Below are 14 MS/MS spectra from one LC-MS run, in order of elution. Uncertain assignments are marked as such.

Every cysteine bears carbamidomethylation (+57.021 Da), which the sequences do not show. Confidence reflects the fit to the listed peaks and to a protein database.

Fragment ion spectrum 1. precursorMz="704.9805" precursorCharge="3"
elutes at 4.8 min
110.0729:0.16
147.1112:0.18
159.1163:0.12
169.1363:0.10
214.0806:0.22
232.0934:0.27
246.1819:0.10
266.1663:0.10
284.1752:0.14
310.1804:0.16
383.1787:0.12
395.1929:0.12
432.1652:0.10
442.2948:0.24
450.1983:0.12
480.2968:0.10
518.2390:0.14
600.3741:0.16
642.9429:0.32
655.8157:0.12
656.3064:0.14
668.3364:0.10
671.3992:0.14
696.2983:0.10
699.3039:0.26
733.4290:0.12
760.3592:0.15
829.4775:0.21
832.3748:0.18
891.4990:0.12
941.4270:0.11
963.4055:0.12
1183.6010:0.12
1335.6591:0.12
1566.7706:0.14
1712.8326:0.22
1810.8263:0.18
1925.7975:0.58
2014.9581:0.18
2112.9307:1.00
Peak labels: y1 (147.1112) | y2 (284.1752) | y4 (480.2968) | y13++ (760.3592) | y16 (1810.8263) | y17++ (941.4270) | b3 (232.0934) | b5 (450.1983) | b9 (832.3748) | y7-H3PO4 (733.4290) | y9-H3PO4 (891.4990) | y11-H3PO4 (1183.6010) | y16-H3PO4 (1712.8326) | b3-H2O (214.0806) | precursor-NH3+++ (699.3039) | immonium H (110.0729)
Putative peptide: SGSAFGSTHYESAALS(ph)PVHK - 85%

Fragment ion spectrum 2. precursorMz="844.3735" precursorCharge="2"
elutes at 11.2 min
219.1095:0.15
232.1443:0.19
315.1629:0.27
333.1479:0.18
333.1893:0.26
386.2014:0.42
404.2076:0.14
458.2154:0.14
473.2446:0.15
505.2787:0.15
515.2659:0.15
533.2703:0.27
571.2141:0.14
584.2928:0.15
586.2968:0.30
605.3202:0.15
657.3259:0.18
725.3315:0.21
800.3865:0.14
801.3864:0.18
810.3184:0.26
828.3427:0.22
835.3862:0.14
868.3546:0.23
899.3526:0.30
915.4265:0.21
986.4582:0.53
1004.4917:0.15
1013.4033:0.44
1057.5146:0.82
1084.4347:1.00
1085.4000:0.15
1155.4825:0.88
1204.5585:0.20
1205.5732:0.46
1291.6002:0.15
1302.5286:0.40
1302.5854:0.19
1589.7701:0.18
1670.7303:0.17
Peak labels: y2 (232.1443) | y3 (333.1893) | y5 (571.2141) | y8 (899.3526) | y9 (1013.4033) | y10 (1084.4347) | y11 (1155.4825) | y12 (1302.5286) | b3 (315.1629) | b4 (386.2014) | b5 (533.2703) | y5-H3PO4 (473.2446) | y7-H2O (810.3184) | y8-H3PO4 (801.3864) | y9-H3PO4 (915.4265) | y9-H3PO4++ (458.2154) | y10-H3PO4 (986.4582) | y11-H3PO4 (1057.5146) | y12-H3PO4 (1204.5585) | b5-H2O (515.2659) | b6-H2O (586.2968) | b7-H2O (657.3259) | precursor-H2O++ (835.3862) | int. AF (219.1095)
Putative peptide: SINAFAANAEQS(ph)ATGR - 98%

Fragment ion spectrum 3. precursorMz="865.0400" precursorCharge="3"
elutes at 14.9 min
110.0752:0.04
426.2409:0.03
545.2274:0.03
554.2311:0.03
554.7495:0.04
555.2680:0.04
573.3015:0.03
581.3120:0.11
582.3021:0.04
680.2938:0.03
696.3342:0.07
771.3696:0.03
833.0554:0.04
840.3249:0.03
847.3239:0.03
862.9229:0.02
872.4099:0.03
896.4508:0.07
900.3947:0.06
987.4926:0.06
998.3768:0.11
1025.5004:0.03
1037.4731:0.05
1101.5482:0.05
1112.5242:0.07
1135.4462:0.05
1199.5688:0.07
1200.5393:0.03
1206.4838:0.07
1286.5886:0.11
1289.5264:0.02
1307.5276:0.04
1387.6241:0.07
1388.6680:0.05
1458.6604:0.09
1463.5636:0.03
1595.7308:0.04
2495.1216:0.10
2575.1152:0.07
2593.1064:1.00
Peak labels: y5 (581.3120) | y6 (696.3342) | y8 (896.4508) | y9 (1025.5004) | y10 (1112.5242) | y11 (1199.5688) | y12 (1286.5886) | y13 (1387.6241) | y14 (1458.6604) | y15 (1595.7308) | b5 (573.3015) | b8 (998.3768) | b9 (1135.4462) | b10 (1206.4838) | b11 (1307.5276) | b4-H2O (426.2409) | b7-H3PO4 (771.3696) | b8-H3PO4 (900.3947) | b9-H3PO4 (1037.4731) | b10-H3PO4++ (554.7495) | b11-H2O (1289.5264) | b13-H2O (1463.5636) | b15-H2O++ (840.3249) | precursor (2593.1064)
Putative peptide: SRSLES(ph)EEHATSSSESLDTFASR - 90% or S(ph)RSLESEEHATSSSESLDTFASR - 5%
The site of the modification is ambiguous.

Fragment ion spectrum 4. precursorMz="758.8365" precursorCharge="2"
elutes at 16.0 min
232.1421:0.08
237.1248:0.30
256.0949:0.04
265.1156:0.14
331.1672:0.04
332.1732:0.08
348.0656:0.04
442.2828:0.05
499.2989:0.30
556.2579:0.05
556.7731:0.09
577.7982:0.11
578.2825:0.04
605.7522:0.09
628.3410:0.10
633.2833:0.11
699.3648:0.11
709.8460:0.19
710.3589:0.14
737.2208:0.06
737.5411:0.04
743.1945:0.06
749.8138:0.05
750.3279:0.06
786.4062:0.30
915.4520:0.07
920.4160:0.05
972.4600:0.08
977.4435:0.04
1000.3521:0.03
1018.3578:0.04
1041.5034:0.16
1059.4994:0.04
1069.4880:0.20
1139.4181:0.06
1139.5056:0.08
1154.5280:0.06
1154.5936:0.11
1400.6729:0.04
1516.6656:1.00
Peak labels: y2 (232.1421) | y4 (442.2828) | y5 (499.2989) | y6 (628.3410) | y7 (699.3648) | y8 (786.4062) | y9 (915.4520) | y10 (972.4600) | b2 (265.1156) | b9 (1018.3578) | y11-H3PO4 (1041.5034) | y12-H3PO4 (1154.5936) | y12-H3PO4++ (577.7982) | b6-H3PO4 (633.2833) | b9-H3PO4 (920.4160) | b9-H2O (1000.3521) | a2 (237.1248) | precursor-H3PO4++ (709.8460) | precursor-NH3++ (750.3279) | precursor (1516.6656)
Putative peptide: TYLS(ph)GESAEGPIGR - 98%

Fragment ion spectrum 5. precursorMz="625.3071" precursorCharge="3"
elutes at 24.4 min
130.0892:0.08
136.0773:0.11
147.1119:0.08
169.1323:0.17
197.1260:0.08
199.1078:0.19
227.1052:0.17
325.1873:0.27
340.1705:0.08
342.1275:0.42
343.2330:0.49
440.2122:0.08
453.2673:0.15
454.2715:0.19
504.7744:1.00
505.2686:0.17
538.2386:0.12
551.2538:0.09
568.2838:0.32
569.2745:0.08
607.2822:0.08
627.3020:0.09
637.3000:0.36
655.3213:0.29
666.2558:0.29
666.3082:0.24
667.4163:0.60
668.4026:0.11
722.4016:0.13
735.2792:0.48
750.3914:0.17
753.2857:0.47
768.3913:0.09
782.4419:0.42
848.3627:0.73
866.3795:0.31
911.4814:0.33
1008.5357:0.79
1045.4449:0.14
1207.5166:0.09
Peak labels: y1 (147.1119) | y3 (343.2330) | y6 (667.4163) | y7 (782.4419) | y8 (911.4814) | y9 (1008.5357) | y9++ (504.7744) | b2++ (136.0773) | b5 (666.2558) | b6 (753.2857) | b7 (866.3795) | b10 (1207.5166) | y4-NH3 (454.2715) | b3-H3PO4 (340.1705) | b5-H3PO4 (568.2838) | b6-H3PO4 (655.3213) | b6-H2O (735.2792) | b7-H3PO4 (768.3913) | b7-H2O (848.3627) | int. PVQ (325.1873) | int. PED (342.1275) | int. DPVQ (440.2122) | int. PEDPVQ (666.3082)
Putative peptide: RNS(ph)IDSLPEDPVQPVK - 99%

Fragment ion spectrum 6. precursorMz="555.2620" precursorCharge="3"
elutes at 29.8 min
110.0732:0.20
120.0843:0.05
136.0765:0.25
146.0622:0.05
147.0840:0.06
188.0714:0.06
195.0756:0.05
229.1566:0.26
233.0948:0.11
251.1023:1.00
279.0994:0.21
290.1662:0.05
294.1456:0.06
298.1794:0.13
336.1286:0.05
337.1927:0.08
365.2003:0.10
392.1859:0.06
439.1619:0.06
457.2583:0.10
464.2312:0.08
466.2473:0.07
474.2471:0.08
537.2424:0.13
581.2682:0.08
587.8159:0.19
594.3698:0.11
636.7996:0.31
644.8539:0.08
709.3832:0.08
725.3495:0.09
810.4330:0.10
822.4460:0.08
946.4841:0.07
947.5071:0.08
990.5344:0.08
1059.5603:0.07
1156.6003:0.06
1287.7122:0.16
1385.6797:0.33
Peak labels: y2 (229.1566) | y12++ (636.7996) | y13 (1385.6797) | b2 (279.0994) | b3 (392.1859) | y3-H3PO4 (298.1794) | y6-H3PO4 (594.3698) | y7-H3PO4 (709.3832) | y8-H3PO4 (810.4330) | y9-H3PO4 (947.5071) | y9-H3PO4++ (474.2471) | y12-H3PO4++ (587.8159) | y13-H3PO4 (1287.7122) | a2 (251.1023) | immonium H (110.0732) | immonium Y (136.0765)
Putative peptide: DYIGGIHTDKPAS(ph)PL - 98%

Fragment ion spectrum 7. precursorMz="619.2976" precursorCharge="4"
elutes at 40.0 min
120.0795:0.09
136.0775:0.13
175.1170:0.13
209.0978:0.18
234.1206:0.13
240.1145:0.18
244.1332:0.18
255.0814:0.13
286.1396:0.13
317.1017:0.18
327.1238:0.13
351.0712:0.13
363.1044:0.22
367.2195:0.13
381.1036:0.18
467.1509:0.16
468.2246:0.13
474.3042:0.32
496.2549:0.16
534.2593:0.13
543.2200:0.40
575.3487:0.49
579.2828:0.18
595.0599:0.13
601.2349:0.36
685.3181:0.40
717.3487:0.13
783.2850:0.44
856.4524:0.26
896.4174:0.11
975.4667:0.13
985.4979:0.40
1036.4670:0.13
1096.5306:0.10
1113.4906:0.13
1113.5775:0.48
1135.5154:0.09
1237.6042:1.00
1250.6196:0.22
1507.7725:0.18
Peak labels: y1 (175.1170) | y4 (474.3042) | y5 (575.3487) | y8 (856.4524) | y9 (985.4979) | y10 (1113.5775) | y11 (1250.6196) | y14 (1507.7725) | b2 (244.1332) | b7 (783.2850) | y10-NH3 (1096.5306) | b7-H3PO4 (685.3181) | b11-H2O (1135.5154) | int. IGD (286.1396)
Putative peptide: KDSS(ph)IGDLASVAHQEGSHTISVR - 50% or KDS(ph)SIGDLASVAHQEGSHTISVR - 40%
The site of the modification is ambiguous.

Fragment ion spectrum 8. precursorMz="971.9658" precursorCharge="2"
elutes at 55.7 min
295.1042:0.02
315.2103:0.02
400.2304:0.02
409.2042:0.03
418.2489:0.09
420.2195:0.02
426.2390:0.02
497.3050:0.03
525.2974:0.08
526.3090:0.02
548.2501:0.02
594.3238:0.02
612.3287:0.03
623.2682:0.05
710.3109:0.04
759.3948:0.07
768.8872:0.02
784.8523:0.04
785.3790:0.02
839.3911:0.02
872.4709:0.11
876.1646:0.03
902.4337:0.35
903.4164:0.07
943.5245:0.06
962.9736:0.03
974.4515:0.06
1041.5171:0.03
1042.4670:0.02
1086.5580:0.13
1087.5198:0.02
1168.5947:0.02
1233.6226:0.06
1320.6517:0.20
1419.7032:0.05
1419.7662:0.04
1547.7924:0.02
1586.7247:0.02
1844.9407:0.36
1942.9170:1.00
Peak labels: y4 (420.2195) | y8 (902.4337) | y10 (1086.5580) | y11 (1233.6226) | y12 (1320.6517) | y13 (1419.7032) | y14 (1547.7924) | b2 (295.1042) | b5 (623.2682) | b6 (710.3109) | b9 (1041.5171) | b4-H3PO4 (426.2390) | b5-H3PO4 (525.2974) | b6-H3PO4 (612.3287) | b7-H3PO4 (759.3948) | b9-H3PO4 (943.5245) | precursor-H2O++ (962.9736) | precursor (1942.9170)
Putative peptide: T(ph)LTQVSFIAPQEQTGSR - 90% or TLT(ph)QVSFIAPQEQTGSR - 10%
The site of the modification is ambiguous.

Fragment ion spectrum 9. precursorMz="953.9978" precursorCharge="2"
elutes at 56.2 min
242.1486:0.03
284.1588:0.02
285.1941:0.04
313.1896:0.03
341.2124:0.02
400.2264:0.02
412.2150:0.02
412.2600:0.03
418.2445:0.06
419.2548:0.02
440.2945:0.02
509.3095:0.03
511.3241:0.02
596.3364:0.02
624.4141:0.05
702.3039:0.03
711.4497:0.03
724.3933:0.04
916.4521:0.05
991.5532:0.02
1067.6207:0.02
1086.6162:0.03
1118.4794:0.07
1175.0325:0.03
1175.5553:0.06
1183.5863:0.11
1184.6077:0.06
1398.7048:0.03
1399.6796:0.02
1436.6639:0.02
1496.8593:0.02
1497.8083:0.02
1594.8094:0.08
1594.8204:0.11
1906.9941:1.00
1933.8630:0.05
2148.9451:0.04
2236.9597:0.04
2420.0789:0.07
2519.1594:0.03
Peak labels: y6 (702.3039) | y8 (916.4521) | y11 (1183.5863) | y13 (1398.7048) | y15 (1594.8094) | b4 (313.1896) | b6 (509.3095) | b7 (596.3364) | b8 (724.3933) | b11 (991.5532) | y15-H3PO4 (1496.8593) | b12-H2O (1086.6162) | a4 (285.1941) | precursor (1906.9941)
Putative peptide: AAGLPVSQPAVLTSSTS(ph)LK - 30% or AAGLPVSQPAVLTS(ph)STSLK - 25% or AAGLPVSQPAVLTSS(ph)TSLK - 20% or AAGLPVSQPAVLTSST(ph)SLK - 10%
The site of the modification is ambiguous.

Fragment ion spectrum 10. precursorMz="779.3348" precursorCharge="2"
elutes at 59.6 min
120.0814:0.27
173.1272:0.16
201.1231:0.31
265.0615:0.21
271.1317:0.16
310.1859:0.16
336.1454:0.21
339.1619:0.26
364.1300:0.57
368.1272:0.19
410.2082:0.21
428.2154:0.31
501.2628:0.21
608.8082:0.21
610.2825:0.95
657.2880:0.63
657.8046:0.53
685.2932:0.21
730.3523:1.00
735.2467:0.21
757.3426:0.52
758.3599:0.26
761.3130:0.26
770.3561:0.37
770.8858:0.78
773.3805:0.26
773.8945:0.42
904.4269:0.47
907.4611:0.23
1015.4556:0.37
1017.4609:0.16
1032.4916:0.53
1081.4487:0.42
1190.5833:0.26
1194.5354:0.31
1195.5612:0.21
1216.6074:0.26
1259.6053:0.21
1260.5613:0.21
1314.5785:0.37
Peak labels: y5 (610.2825) | y6 (757.3426) | y7 (904.4269) | y8 (1032.4916) | b2 (201.1231) | b3 (368.1272) | y8-NH3 (1015.4556) | b5-H3PO4 (428.2154) | a2 (173.1272) | precursor-H3PO4++ (730.3523) | immonium F (120.0814)
Putative peptide: SIS(ph)SAQFFGDQYK - 70% or SISS(ph)AQFFGDQYK - 20% or S(ph)ISSAQFFGDQYK - 10%
The site of the modification is ambiguous.

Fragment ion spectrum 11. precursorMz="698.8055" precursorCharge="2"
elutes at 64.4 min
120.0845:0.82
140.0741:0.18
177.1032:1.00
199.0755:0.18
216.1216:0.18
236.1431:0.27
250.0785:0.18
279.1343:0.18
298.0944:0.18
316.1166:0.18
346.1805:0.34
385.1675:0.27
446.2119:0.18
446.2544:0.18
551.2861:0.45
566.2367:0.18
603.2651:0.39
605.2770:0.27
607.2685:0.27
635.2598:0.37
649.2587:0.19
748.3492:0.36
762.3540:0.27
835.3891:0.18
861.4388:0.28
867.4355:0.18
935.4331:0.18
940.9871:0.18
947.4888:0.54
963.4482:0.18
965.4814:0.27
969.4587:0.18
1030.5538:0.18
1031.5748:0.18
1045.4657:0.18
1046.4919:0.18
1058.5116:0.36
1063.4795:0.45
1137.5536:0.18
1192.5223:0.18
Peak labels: y5 (649.2587) | y6 (762.3540) | y9 (1063.4795) | y10 (1192.5223) | b6 (635.2598) | b7 (748.3492) | b8 (835.3891) | y5-H3PO4 (551.2861) | y9-H3PO4 (965.4814) | y9-H2O (1045.4657) | a2 (177.1032) | immonium F (120.0845)
Putative peptide: GFESDVLSTS(ph)FK - 65% or GFESDVLST(ph)SFK - 15% or GFESDVLS(ph)TSFK - 10%
The site of the modification is ambiguous.

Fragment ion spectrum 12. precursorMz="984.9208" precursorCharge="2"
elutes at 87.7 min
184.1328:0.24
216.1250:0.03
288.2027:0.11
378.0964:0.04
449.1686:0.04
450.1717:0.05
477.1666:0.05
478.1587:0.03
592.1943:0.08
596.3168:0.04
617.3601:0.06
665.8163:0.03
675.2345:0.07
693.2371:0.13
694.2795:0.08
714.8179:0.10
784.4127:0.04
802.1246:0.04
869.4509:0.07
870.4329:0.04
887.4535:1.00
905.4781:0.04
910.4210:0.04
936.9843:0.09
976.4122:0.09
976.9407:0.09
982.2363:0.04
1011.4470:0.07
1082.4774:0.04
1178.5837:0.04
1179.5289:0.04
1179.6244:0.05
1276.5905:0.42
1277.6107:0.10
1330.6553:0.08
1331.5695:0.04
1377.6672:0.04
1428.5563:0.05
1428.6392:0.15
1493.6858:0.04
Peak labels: y8 (910.4210) | y9 (1011.4470) | y10 (1082.4774) | y11 (1179.5289) | y12 (1276.5905) | y13 (1377.6672) | b3 (378.0964) | b4 (477.1666) | b5 (592.1943) | b6 (693.2371) | b6-H2O (675.2345) | a4 (449.1686) | precursor-NH3++ (976.4122)
Putative peptide: DM(ox)DVDTPPATGQS(ph)PVSQK - 50% or DM(ox)DVDTPPATGQSPVS(ph)QK - 40%
The site of the modification is ambiguous.

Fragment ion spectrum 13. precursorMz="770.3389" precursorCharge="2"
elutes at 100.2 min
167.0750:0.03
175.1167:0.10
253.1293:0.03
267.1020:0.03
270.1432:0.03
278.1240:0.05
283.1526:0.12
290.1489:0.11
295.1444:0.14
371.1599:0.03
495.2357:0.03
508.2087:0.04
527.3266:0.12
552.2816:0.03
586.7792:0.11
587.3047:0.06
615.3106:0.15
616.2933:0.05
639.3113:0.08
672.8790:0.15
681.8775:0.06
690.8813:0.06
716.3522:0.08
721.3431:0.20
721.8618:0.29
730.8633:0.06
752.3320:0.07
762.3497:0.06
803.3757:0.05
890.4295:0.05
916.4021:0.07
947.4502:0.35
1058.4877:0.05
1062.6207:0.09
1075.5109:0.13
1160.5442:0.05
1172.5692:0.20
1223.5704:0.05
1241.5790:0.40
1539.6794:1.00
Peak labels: y1 (175.1167) | y2 (290.1489) | y5 (615.3106) | y6 (716.3522) | y7 (803.3757) | y8 (890.4295) | y9 (947.4502) | y10 (1075.5109) | y11 (1172.5692) | y11++ (586.7792) | y10-NH3 (1058.4877) | y12-H3PO4 (1241.5790) | b3-H3PO4 (270.1432) | b6-H3PO4 (552.2816) | b7-H3PO4 (639.3113) | precursor-H3PO4++ (721.3431) | precursor (1539.6794)
Putative peptide: SLS(ph)PQGSSTPIDDR - 70% or S(ph)LSPQGSSTPIDDR - 25%
The site of the modification is ambiguous.

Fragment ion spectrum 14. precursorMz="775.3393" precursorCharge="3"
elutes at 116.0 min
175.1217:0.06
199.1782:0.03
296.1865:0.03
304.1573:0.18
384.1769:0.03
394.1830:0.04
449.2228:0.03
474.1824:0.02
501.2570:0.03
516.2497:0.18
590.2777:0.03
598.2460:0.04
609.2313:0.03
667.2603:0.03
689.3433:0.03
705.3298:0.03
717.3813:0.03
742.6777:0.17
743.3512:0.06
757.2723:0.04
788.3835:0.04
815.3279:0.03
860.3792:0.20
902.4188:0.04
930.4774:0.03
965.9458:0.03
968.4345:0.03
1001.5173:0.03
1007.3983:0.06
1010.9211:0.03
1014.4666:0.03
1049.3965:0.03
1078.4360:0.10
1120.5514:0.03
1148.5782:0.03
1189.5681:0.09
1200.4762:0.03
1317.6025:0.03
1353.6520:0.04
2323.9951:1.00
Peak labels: y1 (175.1217) | y2 (304.1573) | y4 (516.2497) | y8 (860.3792) | y9 (1007.3983) | y10 (1078.4360) | b11 (1317.6025) | b18++ (1010.9211) | b8-H3PO4 (930.4774) | b9-H3PO4 (1001.5173) | b9-H3PO4++ (501.2570) | b10-H3PO4 (1148.5782) | a2 (199.1782) | precursor-H3PO4+++ (742.6777) | precursor (2323.9951)
Putative peptide: IIS(ph)PERHDAFAM(ox)GDATPDER - 90%

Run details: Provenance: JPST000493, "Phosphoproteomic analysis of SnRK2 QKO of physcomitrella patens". Conditions of this sample: organism: Physcomitrella patens. For digestion, trypsin was used. Spectrometer: TripleTOF 5600.